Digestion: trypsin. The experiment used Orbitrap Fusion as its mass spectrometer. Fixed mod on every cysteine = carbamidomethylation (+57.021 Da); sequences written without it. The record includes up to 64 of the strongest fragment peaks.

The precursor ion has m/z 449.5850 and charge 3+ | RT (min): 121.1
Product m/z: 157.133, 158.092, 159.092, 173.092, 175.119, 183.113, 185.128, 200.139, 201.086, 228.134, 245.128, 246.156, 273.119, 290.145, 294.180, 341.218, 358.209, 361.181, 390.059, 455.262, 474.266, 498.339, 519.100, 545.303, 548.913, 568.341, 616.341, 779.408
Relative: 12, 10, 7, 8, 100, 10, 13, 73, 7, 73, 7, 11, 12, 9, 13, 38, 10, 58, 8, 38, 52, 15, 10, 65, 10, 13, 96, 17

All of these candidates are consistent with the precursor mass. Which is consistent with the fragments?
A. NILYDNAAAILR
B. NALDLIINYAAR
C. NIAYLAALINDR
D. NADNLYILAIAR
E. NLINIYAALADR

(E)

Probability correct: 99%
Fragment annotation: 157.133 -> int AL-CO; 158.092 -> y1-NH3; 175.119 -> y1; 185.128 -> int AL; 200.139 -> a2; 228.134 -> b2; 273.119 -> y2-NH3; 290.145 -> y2; 341.218 -> b3; 361.181 -> y3; 455.262 -> b4; 474.266 -> y4; 545.303 -> y5; 568.341 -> b5; 616.341 -> y6; 779.408 -> y7